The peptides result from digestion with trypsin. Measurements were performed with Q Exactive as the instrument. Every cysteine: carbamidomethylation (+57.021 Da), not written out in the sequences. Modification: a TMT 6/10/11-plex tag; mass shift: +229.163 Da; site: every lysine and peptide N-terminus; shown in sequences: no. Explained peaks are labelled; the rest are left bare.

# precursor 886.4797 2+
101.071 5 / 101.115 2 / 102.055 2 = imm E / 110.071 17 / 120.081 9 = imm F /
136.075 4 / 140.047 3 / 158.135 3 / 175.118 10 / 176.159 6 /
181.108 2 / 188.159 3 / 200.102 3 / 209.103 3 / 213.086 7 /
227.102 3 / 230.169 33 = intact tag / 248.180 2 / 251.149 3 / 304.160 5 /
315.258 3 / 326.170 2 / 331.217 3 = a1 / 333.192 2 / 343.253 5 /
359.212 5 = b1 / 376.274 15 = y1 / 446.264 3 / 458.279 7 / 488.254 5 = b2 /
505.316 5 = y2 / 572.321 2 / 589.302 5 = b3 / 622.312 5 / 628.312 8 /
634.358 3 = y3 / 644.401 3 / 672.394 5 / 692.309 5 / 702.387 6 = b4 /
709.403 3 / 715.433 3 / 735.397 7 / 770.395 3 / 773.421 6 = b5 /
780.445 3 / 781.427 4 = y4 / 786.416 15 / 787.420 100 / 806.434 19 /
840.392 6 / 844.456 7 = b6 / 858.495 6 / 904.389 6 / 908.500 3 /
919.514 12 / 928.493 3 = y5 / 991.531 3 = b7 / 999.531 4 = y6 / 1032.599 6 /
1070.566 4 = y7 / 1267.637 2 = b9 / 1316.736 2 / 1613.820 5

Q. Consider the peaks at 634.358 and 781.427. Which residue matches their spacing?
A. The spacing comes out at 147.069. That corresponds to phenylalanine (F), residue mass 147.068.

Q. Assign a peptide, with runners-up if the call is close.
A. EETLAAFFEEK
Confidence: 99%

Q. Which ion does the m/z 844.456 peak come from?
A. mz=844.456; ion=b6; description=the first 6 residues (EETLAA), charge 1+

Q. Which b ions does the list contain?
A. b1, b2, b3, b4, b5, b6, b7 and b9.

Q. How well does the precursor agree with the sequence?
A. The expected m/z is 886.4796, making the error +0.2 ppm.